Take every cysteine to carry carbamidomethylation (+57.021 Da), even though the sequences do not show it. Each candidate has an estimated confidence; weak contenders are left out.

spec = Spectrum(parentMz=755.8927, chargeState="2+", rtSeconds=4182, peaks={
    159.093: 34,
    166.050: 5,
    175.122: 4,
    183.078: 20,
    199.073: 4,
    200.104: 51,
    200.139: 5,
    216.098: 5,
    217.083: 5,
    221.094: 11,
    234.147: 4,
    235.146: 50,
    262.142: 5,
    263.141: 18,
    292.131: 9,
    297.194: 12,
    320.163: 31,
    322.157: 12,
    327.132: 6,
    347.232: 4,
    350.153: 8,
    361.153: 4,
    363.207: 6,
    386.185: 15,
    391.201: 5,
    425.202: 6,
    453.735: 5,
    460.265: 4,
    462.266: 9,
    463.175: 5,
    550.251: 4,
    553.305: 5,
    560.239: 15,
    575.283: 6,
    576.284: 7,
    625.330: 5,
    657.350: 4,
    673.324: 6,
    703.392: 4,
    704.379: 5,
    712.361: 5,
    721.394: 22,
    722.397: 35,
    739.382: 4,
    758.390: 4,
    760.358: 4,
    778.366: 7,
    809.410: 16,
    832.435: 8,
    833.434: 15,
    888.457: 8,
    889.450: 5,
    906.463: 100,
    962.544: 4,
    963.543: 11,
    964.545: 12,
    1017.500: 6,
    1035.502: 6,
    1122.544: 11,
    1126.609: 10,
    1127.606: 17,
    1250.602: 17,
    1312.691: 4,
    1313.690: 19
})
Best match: AQWYLQPAKYDK (prob. 0.99)
Mods: none | Molecular formula: C72H103N17O19 | Precursor mass error: +6.1 ppm | Explained intensity: 27% | Bonds covered: 7 of 11 | Residues whose order the peaks leave open: A1-Q2, L5-Q6, P7-A8, D11-K12
Fragment annotation:
- 262.142: y2
- 425.202: y3
- 553.305: y4
- 721.394: y6
- 962.544: y8
- 200.104: b2
- 386.185: b3
- 625.330: b10++
- 703.392: y6-H2O
- 704.379: y6-NH3
- 832.435: y7-NH3
- 183.078: b2-NH3
- 297.194: internal PAK
- 363.207: internal AKY
- 575.283: internal PAKYD
- 159.093: imm. W
Likely also present: VYGASEPPSYDLSK/2 at m/z 756.87, with y2 234.147, b2 263.141, b3 320.163, y3 347.232, b4 391.201, y6 712.361, y7 809.410, y8 906.463, y9 1035.502, y10 1122.544, y12 1250.602

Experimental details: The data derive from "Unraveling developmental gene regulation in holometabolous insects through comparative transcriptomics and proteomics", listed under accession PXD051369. The sample was taken from Bombyx mori. Sample details: material: whole animal; time: egg, freshly laid (white); stage: egg. The peptides come from proteins digested with trypsin. Fragmentation: HCD; instrument: Orbitrap Exploris 480.